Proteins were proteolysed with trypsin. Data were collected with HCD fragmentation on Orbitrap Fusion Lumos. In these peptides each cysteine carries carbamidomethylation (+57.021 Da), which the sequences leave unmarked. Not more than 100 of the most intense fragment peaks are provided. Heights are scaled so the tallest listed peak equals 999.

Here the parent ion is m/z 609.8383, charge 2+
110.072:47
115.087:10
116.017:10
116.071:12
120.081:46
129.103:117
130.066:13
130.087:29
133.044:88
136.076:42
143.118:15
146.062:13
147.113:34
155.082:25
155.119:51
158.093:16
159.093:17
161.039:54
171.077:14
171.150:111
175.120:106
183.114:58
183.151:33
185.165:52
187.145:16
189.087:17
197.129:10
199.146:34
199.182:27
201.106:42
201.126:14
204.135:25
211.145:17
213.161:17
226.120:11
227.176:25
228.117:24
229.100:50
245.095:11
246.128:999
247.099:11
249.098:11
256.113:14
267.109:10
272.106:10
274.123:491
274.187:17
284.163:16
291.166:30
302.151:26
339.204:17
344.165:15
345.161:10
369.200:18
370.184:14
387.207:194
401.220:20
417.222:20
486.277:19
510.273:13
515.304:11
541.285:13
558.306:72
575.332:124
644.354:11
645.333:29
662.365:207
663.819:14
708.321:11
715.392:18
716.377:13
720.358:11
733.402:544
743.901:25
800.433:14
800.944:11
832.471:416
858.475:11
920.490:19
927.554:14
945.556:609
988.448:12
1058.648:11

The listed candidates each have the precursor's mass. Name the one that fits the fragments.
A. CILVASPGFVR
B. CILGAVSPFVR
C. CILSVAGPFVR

Answer: A (CILVASPGFVR). In terms of matched b and y ions, the counts are 11 for A, 7 for B and 9 for C.

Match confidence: 0.99
Peak identities:
120.081: imm(F)
133.044: a1
155.082: internal PG
158.093: y1-NH3
175.120: y1
185.165: internal LV-CO
199.182: internal IL-CO
213.161: internal LV
227.176: internal IL
246.128: a2
256.113: b2-H2O
274.123: b2
274.187: y2
302.151: internal PGF
369.200: b3-H2O
387.207: b3
401.220: internal PGFV
486.277: b4
558.306: y5-NH3
575.332: y5
645.333: y6-NH3
662.365: y6
715.392: y7-H2O
716.377: y7-NH3
733.402: y7
832.471: y8
927.554: y9-H2O
945.556: y9
1058.648: y10